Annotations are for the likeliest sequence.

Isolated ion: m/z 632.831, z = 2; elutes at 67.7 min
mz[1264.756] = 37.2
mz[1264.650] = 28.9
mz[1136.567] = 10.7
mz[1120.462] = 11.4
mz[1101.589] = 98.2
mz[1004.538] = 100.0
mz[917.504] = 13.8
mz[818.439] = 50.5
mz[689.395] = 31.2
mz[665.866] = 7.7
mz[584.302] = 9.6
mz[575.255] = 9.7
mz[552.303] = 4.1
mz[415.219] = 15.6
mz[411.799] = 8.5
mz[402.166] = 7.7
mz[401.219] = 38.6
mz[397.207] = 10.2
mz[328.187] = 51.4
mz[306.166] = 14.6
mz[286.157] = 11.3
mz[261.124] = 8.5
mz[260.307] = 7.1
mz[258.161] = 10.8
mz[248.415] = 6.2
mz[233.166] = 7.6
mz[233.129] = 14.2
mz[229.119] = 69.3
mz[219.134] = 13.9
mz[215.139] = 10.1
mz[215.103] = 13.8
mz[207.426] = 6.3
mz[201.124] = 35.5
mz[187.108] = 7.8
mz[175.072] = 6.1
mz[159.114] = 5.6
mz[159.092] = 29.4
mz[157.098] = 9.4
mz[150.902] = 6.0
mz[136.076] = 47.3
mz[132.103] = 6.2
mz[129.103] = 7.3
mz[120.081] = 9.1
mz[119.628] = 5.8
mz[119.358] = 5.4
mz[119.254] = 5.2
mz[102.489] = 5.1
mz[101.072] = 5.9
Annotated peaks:
mz,ion
132.103,y1
219.134,y2
689.395,y6
818.439,y7
917.504,y8
1004.538,y9
1101.589,y10
261.124,b2
201.124,y2-H2O
233.129,a2
1264.650,prec
159.114,int. SV-CO
187.108,int. SV
229.119,int. VE
136.076,Imm-Y
Best candidate: YPSVENVRTSL
Probability: 99%
Matched intensity: 57%
Cleavages seen: 7 of 10
From protein: Tyrosyl-DNA phosphodiesterase 1 (TDP1, Q9NUW8)
Residues: 441-451
Precursor neutral mass: 1263.647 Da

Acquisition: The sample was prepared from Homo sapiens. Sample details: material: lung tumor tissue; clinical group: non-small cell lung carcinoma; extract: MHC class I immunoprecipitation (W6/32), eluted peptides. No protease step here; the peptides were measured undigested. Instrument | orbitrap.